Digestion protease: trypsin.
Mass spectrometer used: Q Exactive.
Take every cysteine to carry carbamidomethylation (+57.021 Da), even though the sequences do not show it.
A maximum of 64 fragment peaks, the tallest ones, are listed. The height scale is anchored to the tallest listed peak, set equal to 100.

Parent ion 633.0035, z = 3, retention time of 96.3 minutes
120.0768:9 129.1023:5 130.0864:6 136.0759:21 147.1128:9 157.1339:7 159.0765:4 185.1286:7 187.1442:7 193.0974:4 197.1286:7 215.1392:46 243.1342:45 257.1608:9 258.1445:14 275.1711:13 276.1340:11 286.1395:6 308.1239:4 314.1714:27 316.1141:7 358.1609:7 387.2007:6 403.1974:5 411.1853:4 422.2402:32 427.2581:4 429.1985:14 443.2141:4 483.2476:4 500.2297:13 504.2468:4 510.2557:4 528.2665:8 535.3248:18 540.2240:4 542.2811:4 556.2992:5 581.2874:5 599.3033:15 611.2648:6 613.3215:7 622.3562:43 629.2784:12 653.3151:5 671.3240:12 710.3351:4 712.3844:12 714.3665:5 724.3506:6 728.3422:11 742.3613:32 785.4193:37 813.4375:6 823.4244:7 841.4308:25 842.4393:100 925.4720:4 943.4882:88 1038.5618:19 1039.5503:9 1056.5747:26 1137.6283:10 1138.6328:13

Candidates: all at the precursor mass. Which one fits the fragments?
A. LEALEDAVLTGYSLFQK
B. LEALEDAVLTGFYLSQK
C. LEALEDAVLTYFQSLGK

Candidate A. How many b and y ions does each candidate match? 16 for A, 13 for B and 11 for C.

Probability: 90%
Other candidates: LEALEDAVLTGYSIFQK 10%
Identified fragments for the leading candidate:
y1-H2O	129.10
y1-NH3	130.09
immonium Y	136.08
y1	147.11
int(AL-CO)	157.13
int(TG)	159.08
int(AL)	185.13
a2	215.14
b2	243.13
y2-H2O	257.16
y2-NH3	258.14
y2	275.17
int(FQ)	276.13
int(DAV)	286.14
int(GYS)	308.12
b3	314.17
int(EDA)	316.11
int(LED)	358.16
y3	422.24
b4	427.26
int(ALED)	429.20
int(EALE)	443.21
y4	535.32
b5	556.30
y5	622.36
b6-H2O	653.32
b6	671.32
a7	714.37
b7-H2O	724.35
b7	742.36
y6	785.42
a8	813.44
b8-H2O	823.42
b8	841.43
y7	842.44
y8-H2O	925.47
y8	943.49
y9-H2O	1038.56
y9-NH3	1039.55
y9	1056.57
y10-H2O	1137.63
y10-H2O M+1	1138.63